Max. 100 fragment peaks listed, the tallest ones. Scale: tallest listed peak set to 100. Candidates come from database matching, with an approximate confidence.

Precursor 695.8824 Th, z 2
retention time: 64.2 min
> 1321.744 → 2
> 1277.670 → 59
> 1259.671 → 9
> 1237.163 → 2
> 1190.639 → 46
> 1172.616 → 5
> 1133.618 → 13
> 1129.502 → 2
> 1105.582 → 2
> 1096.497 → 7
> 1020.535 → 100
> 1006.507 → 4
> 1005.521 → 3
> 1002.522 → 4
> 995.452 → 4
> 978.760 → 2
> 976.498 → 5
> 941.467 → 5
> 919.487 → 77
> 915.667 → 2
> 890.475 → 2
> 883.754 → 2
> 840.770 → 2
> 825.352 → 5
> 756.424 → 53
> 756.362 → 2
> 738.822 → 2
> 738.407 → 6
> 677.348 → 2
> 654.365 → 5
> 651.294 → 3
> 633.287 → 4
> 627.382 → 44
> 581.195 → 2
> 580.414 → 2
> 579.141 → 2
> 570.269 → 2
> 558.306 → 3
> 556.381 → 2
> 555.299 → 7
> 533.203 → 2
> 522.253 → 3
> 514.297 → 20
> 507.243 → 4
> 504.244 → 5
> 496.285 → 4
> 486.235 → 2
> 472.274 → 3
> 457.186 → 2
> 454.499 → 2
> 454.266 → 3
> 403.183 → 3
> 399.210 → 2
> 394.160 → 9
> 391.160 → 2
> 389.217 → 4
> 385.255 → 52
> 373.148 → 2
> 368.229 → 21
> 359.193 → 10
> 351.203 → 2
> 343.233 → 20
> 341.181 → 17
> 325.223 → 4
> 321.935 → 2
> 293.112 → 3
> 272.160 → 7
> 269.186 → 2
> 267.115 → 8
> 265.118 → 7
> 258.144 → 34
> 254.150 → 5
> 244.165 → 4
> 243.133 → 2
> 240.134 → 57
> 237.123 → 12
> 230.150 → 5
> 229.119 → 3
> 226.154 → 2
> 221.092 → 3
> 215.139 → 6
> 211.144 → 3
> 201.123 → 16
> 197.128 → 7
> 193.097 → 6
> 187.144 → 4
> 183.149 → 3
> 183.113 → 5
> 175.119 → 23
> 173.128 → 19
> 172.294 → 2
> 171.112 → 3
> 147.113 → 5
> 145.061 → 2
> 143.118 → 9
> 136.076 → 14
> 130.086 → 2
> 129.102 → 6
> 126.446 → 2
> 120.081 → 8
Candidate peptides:
  ISGLTYEIEPIR, probability 99%
Monoisotopic mass: 1389.7504 Da; Matched intensity: 79%; Neutral mass: 1389.750 Da
Fragment matches: 1020.535 [y8]; 919.487 [y7]; 1277.670 [y11]; 240.134 [b3-H2O]; 756.424 [y6]; 385.255 [y3]; 1190.639 [y10]; 627.382 [y5]; 258.144 [b3]; 175.119 [y1]; 368.229 [y3-NH3]; 514.297 [y4]; 173.128 [a2]; 201.123 [b2]; 136.076 [immonium Y]; 1133.618 [y9]; 237.123 [int(TY-CO)]; 359.193 [int(SGLT)]; 394.160 [int(TYE)]; 1259.671 [y11-H2O]; 143.118 [int(GL-CO)]; 272.160 [int(GLT)]; 265.118 [int(TY)]; 197.128 [int(LT-H2O)]; 738.407 [y6-H2O]; 215.139 [int(LT)]; 230.150 [a3]; 183.113 [b2-H2O]; 254.150 [int(GLT-H2O)]; 507.243 [int(LTYE)]; 1006.507 [b9]; 187.144 [int(LT-CO)]; 496.285 [y4-H2O]; 1002.522 [y8-H2O]; 558.306 [y9-H2O^2]; 293.112 [int(YE)]; 472.274 [b5]; 454.266 [b5-H2O]; 183.149 [int(PI-CO)]; 171.112 [int(GL)]; 211.144 [int(PI)]; 145.061 [int(SG)]; 243.133 [int(EI)]

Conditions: The origin of the sample is Homo sapiens. Sample details: clinical group: histologically normal; time: adult; material: testis; extract: basic reversed-phase peptide fractionation; method: basic reversed-phase fractionation, LTQ Orbitrap Elite; fraction: 13. Peptides were produced with trypsin as the protease. Fragmentation: HCD.